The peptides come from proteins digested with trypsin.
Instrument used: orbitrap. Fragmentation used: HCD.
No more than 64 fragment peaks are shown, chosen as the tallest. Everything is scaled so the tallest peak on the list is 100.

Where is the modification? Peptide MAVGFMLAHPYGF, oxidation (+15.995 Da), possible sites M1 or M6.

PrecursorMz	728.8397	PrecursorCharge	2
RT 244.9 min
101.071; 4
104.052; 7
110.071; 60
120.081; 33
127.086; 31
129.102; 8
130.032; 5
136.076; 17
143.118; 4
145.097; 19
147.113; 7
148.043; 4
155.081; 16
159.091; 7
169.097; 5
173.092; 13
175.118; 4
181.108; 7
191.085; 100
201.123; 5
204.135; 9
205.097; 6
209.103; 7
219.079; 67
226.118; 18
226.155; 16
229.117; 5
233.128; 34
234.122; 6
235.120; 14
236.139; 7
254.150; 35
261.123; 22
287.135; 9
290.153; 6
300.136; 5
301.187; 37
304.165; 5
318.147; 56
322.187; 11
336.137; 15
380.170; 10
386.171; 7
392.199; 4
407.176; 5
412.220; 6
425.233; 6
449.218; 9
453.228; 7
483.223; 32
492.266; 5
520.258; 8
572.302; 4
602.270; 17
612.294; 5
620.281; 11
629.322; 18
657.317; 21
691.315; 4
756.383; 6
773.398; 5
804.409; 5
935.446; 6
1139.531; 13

Fits M1, not M6: b2 at 219.079, b3 at 318.147 and y10 at 1139.531. The residue carrying it is M1: M(ox)AVGFMLAHPYGF.

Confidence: 0.99
Peaks accounted for: 104.052 is immonium M | 110.071 is immonium H | 120.081 is immonium F | 136.076 is immonium Y | 155.081 is b2-CH4SO | 181.108 is AH-CO internal | 191.085 is a2 | 205.097 is y2-H2O | 209.103 is AH internal | 219.079 is b2 | 233.128 is PY-CO internal | 235.120 is HP internal | 254.150 is b3-CH4SO | 261.123 is PY internal | 290.153 is a3 | 300.136 is b3-H2O | 304.165 is VGF internal | 318.147 is b3 | 322.187 is LAH internal | 336.137 is GFM internal | 386.171 is y3 | 392.199 is FML internal | 449.218 is GFML internal | 453.228 is MLAH internal | 483.223 is y4 | 620.281 is y5 | 691.315 is y6 | 773.398 is b8-CH4SO | 804.409 is y7 | 935.446 is y8 | 1139.531 is y10